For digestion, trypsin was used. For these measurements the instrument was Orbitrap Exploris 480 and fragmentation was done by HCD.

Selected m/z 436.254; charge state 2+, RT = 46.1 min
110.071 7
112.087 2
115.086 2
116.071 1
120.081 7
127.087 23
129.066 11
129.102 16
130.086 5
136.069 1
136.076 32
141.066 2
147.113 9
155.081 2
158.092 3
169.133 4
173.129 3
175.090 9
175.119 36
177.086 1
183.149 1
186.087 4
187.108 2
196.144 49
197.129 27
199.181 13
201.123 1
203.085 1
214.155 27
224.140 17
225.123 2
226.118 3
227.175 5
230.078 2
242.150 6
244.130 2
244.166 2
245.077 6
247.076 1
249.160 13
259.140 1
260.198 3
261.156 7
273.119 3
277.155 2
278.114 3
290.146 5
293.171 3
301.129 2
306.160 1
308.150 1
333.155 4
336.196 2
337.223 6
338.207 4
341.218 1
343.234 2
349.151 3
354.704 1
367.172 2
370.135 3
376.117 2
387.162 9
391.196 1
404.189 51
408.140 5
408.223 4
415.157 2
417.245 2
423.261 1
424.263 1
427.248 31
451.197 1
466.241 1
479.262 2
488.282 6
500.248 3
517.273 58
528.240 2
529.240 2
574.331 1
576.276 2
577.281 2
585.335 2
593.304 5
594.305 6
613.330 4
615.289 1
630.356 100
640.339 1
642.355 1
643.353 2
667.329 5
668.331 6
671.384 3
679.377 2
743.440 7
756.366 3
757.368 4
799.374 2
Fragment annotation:
  175.119 y1+ +R
  290.146 y2+ +D
  404.189 y3+ +N
  517.273 y4+ +I
  259.140 y4++
  630.356 y5+ +L
  743.440 y6+ +I
  242.150 b2+ +QI
  158.092 y1-NH3+
  273.119 y2-NH3+
  387.162 y3-NH3+
  500.248 y4-NH3+
  613.330 y5-NH3+
  224.140 b2-H2O+
  225.123 b2-NH3+
  337.223 b3-H2O+
  338.207 b3-NH3+
  679.377 b6-H2O+
  214.155 a2+
  427.248 precursor-H2O++
  199.181 int. IL-CO
  227.175 int. IL
  230.078 int. ND
  341.218 int. LIN
  112.087 immonium R-NH3
Assignment: QILINDR
Estimated confidence: very high, 99%
PTMs: none
Formula: C37H66N12O12
Explained intensity: 52%
Cleavages seen: 6 of 6
Apparently also in the isolation window: LYNAFNK, charge 2, m/z 435.23; its peaks: y1+ 147.113, y2+ 261.156, b2+ 277.155, b3+ 391.196, y3+ 408.223, y4+ 479.262, y5+ 593.304, y6+ 756.366